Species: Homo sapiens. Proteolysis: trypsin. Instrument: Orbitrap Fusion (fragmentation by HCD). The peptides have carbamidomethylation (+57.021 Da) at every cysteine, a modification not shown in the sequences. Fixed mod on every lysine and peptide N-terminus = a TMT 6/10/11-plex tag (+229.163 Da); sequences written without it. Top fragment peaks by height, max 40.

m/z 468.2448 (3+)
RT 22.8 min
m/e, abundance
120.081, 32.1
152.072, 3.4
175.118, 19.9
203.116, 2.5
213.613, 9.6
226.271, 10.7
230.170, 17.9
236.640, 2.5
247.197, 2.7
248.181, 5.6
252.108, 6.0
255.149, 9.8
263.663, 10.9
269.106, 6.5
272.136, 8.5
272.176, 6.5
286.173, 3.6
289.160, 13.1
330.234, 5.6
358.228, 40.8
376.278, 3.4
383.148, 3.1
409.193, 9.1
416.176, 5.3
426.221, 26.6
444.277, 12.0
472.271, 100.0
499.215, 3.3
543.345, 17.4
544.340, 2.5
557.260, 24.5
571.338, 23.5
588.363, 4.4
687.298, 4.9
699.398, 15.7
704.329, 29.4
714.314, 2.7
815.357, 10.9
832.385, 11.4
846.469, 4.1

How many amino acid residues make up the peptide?
The peptide is 9 residues long.

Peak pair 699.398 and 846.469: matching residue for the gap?
Spacing 147.071 -> phenylalanine (F), residue mass 147.068.

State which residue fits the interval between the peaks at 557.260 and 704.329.
They sit 147.069 apart, and that matches phenylalanine (F) (residue mass 147.068).

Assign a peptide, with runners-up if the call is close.
1) QNVQFMHNR: confident, 99%

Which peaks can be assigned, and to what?
120.081	imm. F
175.118	y1
213.613	y3++
230.170	intact tag
252.108	internal HN
269.106	internal MH
272.136	y2-NH3
289.160	y2
330.234	a1
358.228	b1
383.148	internal MHN
409.193	y3-NH3
416.176	internal FMH
426.221	y3
444.277	a2
472.271	b2
543.345	a3
557.260	y4
571.338	b3
687.298	y5-NH3
699.398	b4
704.329	y5
815.357	y6-NH3
832.385	y6
846.469	b5

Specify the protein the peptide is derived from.
Ubiquitin carboxyl-terminal hydrolase 9X (USP9X, Q93008), residues 1994 to 2002.